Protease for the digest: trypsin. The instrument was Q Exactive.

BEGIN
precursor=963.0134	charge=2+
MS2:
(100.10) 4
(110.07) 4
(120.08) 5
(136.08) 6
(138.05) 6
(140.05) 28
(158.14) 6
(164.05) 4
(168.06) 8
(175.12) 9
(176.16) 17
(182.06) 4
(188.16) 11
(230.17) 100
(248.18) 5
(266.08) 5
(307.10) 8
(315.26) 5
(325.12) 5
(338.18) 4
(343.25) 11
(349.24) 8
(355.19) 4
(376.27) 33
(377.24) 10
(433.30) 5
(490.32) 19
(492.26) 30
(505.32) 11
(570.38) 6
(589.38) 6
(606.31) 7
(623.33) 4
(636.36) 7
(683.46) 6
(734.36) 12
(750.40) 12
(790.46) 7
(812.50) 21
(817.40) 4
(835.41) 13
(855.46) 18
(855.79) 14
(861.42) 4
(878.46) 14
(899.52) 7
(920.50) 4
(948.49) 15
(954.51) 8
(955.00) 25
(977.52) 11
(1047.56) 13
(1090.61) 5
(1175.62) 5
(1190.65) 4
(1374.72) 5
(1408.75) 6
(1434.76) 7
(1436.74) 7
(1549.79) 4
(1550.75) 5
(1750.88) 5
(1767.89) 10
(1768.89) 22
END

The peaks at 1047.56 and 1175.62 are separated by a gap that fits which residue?
A residue mass of 128.06, that of glutamine (Q), matches the observed gap of 128.06.

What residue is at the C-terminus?
Lysine, written K.

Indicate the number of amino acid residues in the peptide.
The peptide has 12 residues.

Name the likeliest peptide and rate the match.
[+229.1629]-FDNQTLVQNMEK[+229.1629], very high, 99%

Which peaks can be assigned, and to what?
120.08 is imm. F, 230.17 is cleaved tag, 349.24 is a1, 376.27 is y1, 377.24 is b1, 492.26 is b2, 505.32 is y2, 606.31 is b3, 636.36 is y3, 734.36 is b4, 750.40 is y4, 817.40 is b5-H2O, 835.41 is b5, 861.42 is y5-NH3, 878.46 is y5, 920.50 is a6, 948.49 is b6, 977.52 is y6, 1047.56 is b7, 1090.61 is y7, 1175.62 is b8

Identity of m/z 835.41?
m/z 835.41 represents b5, namely the first 5 residues (FDNQT), charge 1+.

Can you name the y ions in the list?
y1, y2, y3, y4, y5, y6 and y7.